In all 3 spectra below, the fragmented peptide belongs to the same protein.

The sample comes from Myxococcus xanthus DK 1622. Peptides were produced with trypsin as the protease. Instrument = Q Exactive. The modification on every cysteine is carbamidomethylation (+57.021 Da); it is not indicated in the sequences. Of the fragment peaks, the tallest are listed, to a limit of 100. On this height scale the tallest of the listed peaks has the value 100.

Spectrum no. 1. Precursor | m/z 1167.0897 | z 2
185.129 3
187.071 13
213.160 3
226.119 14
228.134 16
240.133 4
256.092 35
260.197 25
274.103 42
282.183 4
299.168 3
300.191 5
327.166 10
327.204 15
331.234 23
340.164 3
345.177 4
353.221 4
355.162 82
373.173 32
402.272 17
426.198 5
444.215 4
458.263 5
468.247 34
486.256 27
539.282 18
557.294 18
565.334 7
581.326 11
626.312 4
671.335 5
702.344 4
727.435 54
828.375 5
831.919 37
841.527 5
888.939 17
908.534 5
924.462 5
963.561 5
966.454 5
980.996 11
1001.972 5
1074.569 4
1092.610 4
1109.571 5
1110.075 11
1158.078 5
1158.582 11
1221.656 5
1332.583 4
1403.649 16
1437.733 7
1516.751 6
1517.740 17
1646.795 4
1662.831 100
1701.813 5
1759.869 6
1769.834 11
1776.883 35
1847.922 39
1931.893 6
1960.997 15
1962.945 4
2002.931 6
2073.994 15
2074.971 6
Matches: {"DASVLANPQSEEERELYAAIK": "secure"}
Peak assignments: 260.20 is y2; 331.23 is y3; 402.27 is y4; 565.33 is y5; 963.56 is y8; 1092.61 is y9; 1221.66 is y10; 1437.73 is y12; 1662.83 is y14; 831.92 is y14++; 1776.88 is y15; 888.94 is y15++; 1847.92 is y16; 924.46 is y16++; 1961.00 is y17; 981.00 is y17++; 1109.57 is y20++; 187.07 is b2; 274.10 is b3; 373.17 is b4; 486.26 is b5; 557.29 is b6; 671.34 is b7; 828.38 is b15++; 1931.89 is b17; 966.45 is b17++; 2002.93 is b18; 1001.97 is b18++; 2073.99 is b19; 1759.87 is y15-NH3; 256.09 is b3-H2O; 355.16 is b4-H2O; 468.25 is b5-H2O; 539.28 is b6-H2O; 345.18 is a4; 458.26 is a5; 1158.08 is prec-H2O++; 1158.58 is prec-NH3++; 185.13 is internal LA; 213.16 is internal VL; 226.12 is internal PQ; 282.18 is internal SVL-H2O; 300.19 is internal SVL; 340.16 is internal NPQ; 1110.08 is y20++ M+1

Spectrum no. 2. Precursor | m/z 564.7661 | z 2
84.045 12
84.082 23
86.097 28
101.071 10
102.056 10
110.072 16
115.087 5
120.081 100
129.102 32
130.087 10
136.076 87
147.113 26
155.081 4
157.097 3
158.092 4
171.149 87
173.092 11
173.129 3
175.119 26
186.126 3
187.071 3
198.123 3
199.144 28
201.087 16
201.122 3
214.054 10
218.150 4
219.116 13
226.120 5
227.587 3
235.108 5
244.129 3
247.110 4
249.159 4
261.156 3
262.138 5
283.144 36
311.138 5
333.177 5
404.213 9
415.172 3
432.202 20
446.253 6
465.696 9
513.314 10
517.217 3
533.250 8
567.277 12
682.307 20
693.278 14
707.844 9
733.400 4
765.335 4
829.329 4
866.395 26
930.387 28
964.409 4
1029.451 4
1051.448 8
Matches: {"VVTM(ox)DYAADK": "secure"}
Peak assignments: 147.11 is y1; 262.14 is y2; 333.18 is y3; 404.21 is y4; 567.28 is y5; 682.31 is y6; 829.33 is y7; 415.17 is y7++; 930.39 is y8; 465.70 is y8++; 1029.45 is y9; 199.14 is b2; 129.10 is y1-H2O; 130.09 is y1-NH3; 244.13 is y2-H2O; 765.34 is y7-CH4SO; 964.41 is b9-H2O; 171.15 is a2; 84.08 is immonium K-NH3; 136.08 is immonium Y

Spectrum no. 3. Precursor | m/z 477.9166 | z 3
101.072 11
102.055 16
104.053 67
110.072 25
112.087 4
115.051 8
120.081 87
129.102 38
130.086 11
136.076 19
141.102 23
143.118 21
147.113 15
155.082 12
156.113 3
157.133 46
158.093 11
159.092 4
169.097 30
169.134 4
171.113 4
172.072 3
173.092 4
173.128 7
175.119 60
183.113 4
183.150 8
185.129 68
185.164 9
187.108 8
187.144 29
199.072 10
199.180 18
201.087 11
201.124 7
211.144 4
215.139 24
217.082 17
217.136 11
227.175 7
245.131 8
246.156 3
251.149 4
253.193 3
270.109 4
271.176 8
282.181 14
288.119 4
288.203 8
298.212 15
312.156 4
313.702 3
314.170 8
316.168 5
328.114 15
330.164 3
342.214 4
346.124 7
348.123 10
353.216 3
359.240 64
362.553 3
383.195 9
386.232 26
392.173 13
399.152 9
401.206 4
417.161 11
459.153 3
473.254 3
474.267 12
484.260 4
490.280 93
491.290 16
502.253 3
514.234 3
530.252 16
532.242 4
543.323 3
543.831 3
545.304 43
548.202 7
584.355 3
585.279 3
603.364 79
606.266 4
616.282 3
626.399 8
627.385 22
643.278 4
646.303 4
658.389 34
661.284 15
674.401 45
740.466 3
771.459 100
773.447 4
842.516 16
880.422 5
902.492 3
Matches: {"IAESEMPALMAIR": "secure"}
Peak assignments: 175.12 is y1; 288.20 is y2; 359.24 is y3; 490.28 is y4; 603.36 is y5; 674.40 is y6; 771.46 is y7; 386.23 is y7++; 902.49 is y8; 185.13 is b2; 314.17 is b3; 401.21 is b4; 661.28 is b6; 158.09 is y1-NH3; 271.18 is y2-NH3; 342.21 is y3-NH3; 473.25 is y4-NH3; 383.20 is b4-H2O; 643.28 is b6-H2O; 157.13 is a2; 141.10 is internal PA-CO; 169.10 is internal PA; 173.09 is internal AE-CO; 199.07 is internal ES-H2O; 201.09 is internal AE; 217.08 is internal ES; 217.14 is internal LM-CO; 245.13 is internal LM; 270.11 is internal AES-H2O; 282.18 is internal PAL; 288.12 is internal AES; 316.17 is internal ALM; 328.11 is internal ESE-H2O; 346.12 is internal ESE; 348.12 is internal SEM; 417.16 is internal AESE; 484.26 is internal PALMA; 102.06 is immonium E; 104.05 is immonium M; 112.09 is immonium R-NH3

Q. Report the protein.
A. Adenosylhomocysteinase (ahcY, Q1CY84).

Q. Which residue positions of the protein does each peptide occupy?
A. IAESEMPALMAIR (29-41), DASVLANPQSEEERELYAAIK (158-178), VVTMDYAADK (304-313).

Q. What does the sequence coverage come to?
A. 44 of 476 residues covered (9%).